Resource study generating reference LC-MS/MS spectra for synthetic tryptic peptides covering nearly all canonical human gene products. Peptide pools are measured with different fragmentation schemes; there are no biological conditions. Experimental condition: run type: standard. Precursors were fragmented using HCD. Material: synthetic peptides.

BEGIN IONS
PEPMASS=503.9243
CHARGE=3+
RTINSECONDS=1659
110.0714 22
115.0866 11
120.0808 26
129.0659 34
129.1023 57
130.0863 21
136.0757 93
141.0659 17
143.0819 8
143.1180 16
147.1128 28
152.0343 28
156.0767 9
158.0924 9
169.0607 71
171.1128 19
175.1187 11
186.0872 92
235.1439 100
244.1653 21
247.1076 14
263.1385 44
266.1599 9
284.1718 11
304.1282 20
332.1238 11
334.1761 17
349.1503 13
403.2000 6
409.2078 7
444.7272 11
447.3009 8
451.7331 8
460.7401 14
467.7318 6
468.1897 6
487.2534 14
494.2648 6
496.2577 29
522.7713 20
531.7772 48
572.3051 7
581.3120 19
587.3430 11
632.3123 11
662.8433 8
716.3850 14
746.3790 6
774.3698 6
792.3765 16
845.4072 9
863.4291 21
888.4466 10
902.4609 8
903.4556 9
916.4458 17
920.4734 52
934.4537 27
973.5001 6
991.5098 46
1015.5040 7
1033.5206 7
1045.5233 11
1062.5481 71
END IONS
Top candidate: GQYVAAGFERFHK - high, 99%
Modified residues: none | Formula: C70H100N20O18 | Monoisotopic mass: 1508.7524 Da | Mass error: -0.9 ppm | Residues whose order the peaks leave open: G1-Q2, G7-F8, R10-F11
Peak labels: 235.1439: internal YV-CO; 136.0757: imm(Y); 186.0872: b2; 169.0607: b2-NH3; 1062.5481: y9; 129.1023: y1-H2O; 920.4734: y7; 531.7772: y9²⁺; 991.5098: y8; 263.1385: internal YV; 129.0659: internal AG; 496.2577: y8²⁺; 147.1128: y1; 120.0808: imm(F); 110.0714: imm(H); 130.0863: y1-NH3; 522.7713: y9-H2O²⁺; 171.1128: internal VA; 581.3120: y10²⁺; 334.1761: internal YVA; 143.1180: internal VA-CO; 487.2534: y8-H2O²⁺; 716.3850: y5; 460.7401: y7²⁺; 349.1503: b3; 115.0866: internal AA-CO; 1045.5233: y9-NH3; 284.1718: y2; 587.3430: y4; 332.1238: b3-NH3; 266.1599: y2-H2O; 158.0924: a2; 662.8433: y11²⁺; 451.7331: y7-H2O²⁺; 143.0819: internal AA; 902.4609: y7-H2O; 572.3051: y10-H2O²⁺; 973.5001: y8-H2O